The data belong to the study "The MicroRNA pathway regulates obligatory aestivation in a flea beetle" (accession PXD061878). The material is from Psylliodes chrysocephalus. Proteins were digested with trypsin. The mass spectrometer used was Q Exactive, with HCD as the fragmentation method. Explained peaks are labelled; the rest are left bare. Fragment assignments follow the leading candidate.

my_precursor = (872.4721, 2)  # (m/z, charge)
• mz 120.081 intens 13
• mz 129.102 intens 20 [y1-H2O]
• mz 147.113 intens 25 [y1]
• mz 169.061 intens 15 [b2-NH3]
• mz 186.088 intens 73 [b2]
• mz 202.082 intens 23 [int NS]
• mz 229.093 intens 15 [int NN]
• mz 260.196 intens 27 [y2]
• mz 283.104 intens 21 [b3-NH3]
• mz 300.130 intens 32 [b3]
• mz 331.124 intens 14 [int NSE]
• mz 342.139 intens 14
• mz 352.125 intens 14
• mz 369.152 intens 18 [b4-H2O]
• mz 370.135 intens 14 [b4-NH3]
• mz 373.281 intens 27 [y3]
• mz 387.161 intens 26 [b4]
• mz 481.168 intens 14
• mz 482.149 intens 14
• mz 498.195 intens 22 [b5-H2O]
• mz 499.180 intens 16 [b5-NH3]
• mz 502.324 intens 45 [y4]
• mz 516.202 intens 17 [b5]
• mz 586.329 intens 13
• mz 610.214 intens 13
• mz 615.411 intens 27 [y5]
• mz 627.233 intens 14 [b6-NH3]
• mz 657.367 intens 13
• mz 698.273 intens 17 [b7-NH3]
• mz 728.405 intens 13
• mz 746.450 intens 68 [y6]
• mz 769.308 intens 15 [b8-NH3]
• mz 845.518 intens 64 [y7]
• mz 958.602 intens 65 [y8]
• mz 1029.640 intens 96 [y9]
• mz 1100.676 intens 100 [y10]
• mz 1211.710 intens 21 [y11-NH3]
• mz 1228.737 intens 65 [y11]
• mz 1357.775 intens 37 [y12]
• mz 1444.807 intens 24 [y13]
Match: ANNSEQAALVMIELLK
Match probability: 0.99
Calculated mass: 1742.9237 Da
Precursor mass error: +3.4 ppm
Explained intensity: 90%
Bond coverage: 14 of 15
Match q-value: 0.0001
Neutral mass: 1742.930 Da